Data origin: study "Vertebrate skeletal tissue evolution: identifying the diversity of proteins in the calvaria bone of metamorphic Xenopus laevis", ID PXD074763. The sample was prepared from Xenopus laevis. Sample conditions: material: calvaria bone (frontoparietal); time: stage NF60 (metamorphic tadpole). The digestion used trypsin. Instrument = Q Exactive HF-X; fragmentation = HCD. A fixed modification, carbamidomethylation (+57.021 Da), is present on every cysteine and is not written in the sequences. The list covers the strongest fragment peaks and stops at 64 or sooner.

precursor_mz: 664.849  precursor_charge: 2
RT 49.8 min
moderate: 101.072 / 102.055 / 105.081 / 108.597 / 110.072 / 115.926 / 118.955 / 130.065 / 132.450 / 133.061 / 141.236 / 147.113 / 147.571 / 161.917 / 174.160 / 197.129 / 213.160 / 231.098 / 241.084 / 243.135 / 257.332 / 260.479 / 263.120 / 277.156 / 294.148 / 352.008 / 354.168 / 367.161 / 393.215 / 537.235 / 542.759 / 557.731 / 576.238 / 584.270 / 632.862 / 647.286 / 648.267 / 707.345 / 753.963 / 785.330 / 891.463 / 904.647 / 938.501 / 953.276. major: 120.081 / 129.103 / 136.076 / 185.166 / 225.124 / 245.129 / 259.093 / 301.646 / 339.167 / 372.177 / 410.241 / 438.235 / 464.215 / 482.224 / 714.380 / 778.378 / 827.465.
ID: [Gln->pyro-Glu]-QLNVLIQENM[Oxidation]K
Match confidence: 99%
Alternative assignments: none close
Modifications: cyclisation to pyroglutamate on the N-terminus and oxidation on M10
Formula: C57H97N15O19S
Monoisotopic mass: 1327.6806 Da
Matched intensity: 40%
Bond coverage: 7 of 10
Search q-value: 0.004
Measured neutral mass: 1327.683 Da
Assigned peaks: 147.113 [y1+]; 294.148 [y2+]; 537.235 [y4+]; 778.378 [y6+]; 891.463 [y7+]; 225.124 [b2+]; 339.167 [b3+]; 438.235 [b4+]; 129.103 [y1-H2O+]; 647.286 [y5-H2O+]; 648.267 [y5-NH3+]; 714.380 [y6-CH4SO+]; 827.465 [y7-CH4SO+]; 197.129 [a2+]; 410.241 [a4+]; 101.072 [Imm-Q]; 102.055 [Imm-E]